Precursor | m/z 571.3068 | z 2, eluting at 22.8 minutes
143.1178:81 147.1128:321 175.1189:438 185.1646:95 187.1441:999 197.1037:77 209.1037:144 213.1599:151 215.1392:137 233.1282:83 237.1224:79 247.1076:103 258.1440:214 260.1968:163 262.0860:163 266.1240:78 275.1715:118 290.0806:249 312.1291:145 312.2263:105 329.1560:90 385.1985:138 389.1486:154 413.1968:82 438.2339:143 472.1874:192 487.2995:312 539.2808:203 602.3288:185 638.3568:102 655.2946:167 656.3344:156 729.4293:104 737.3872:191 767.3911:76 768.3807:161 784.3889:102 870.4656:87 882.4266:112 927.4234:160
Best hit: FGAHAGNLNLK - 99%
PTMs: none; Chemical formula: C51H80N16O14; Theoretical neutral mass: 1140.6040 Da; Precursor error: -4.3 ppm; Explained intensity: 18%; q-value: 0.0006; Precursor neutral mass: 1140.599 Da; Cleavage: one end was not made by the enzyme; Stretches of unproven order: F1-H4, A5-N7
What each peak is: 147.1128 y1; 260.1968 y2; 385.1985 a4; 413.1968 b4; 655.2946 b7; 729.4293 y7; 768.3807 b8; 882.4266 b9

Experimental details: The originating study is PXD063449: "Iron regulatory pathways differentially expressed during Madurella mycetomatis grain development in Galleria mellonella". The sample under study is from Madurella mycetomatis. Sample details: strain: MM55; material: mycelia; treatment: iron limitation; time: 7 days; medium: iron-deplete yeast nitrogen base with glucose and glutamine, pH 6.5; extract: SDS lysate, FASP tryptic digest. Enzymatic digestion was performed using trypsin. Fragmentation by HCD; spectra measured on Q Exactive.